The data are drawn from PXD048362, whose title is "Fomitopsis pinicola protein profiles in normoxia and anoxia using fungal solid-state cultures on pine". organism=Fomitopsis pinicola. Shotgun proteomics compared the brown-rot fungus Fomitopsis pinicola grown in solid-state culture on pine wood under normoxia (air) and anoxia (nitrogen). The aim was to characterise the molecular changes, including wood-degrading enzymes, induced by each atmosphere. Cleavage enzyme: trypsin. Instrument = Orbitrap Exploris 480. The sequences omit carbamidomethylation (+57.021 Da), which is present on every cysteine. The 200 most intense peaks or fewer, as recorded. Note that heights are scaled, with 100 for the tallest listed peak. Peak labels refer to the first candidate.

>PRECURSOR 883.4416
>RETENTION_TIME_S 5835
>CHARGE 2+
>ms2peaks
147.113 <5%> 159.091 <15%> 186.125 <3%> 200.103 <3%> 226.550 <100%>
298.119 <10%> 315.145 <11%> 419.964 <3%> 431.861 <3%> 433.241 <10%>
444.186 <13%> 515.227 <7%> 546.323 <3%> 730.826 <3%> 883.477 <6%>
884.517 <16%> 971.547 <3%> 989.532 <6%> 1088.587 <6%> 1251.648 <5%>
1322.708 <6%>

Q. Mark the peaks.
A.
ion	m/z
y1+ +K	147.113
y4+ +GTQ	433.241
y5+ +I	546.323
y9+	989.532
y10+ +V	1088.587
y11+ +Y	1251.648
y12+ +A	1322.708
b3+ +(+42.01)-SWQ	444.186
b4+ +A	515.227
b2-H2O+	298.119
internal QA	200.103
internal WQ	315.145
Imm-W	159.091

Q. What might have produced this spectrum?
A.
  (+42.01)-SWQAYVDTNLIGTQK (almost certain)

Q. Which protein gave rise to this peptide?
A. Profilin (FOMPIDRAFT_1021623, S8G3B7, Fomitopsis schrenkii), residues 2 to 16.